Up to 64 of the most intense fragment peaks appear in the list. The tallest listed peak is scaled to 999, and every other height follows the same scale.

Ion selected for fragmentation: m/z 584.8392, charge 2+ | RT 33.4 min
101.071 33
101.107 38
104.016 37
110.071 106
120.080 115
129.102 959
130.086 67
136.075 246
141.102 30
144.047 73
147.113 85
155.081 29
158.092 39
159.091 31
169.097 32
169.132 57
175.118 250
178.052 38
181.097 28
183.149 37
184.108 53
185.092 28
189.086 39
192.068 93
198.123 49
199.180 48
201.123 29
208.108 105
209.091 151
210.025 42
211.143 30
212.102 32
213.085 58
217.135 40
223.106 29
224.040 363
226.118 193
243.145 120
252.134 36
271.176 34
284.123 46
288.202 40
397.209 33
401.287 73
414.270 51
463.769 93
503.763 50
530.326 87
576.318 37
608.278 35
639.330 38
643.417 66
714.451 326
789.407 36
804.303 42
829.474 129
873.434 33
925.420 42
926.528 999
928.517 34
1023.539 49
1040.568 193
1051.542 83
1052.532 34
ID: KNPDALELIR
Reliability: high
PTMs: none
Formula: C51H89N15O16
Monoisotopic mass: 1167.6612 Da
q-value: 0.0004
Precursor neutral mass: 1167.664 Da
Residues the ladder does not order: none
Peak annotations: 101.107 (a1) | 158.092 (y1-NH3) | 175.118 (y1) | 184.108 (internal NP-CO) | 185.092 (internal PD-CO) | 212.102 (internal NP) | 213.085 (internal PD) | 226.118 (b2-NH3) | 243.145 (b2) | 271.176 (y2-NH3) | 284.123 (internal PDA) | 288.202 (y2) | 397.209 (internal PDAL) | 401.287 (y3) | 463.769 (y8(2+)) | 530.326 (y4) | 576.318 (parent-NH3(2+)) | 639.330 (internal PDALEL) | 643.417 (y5) | 714.451 (y6) | 829.474 (y7) | 926.528 (y8) | 1023.539 (y9-NH3) | 1040.568 (y9)

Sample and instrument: Proteolytic enzyme: trypsin. For these measurements the instrument was Q Exactive HF.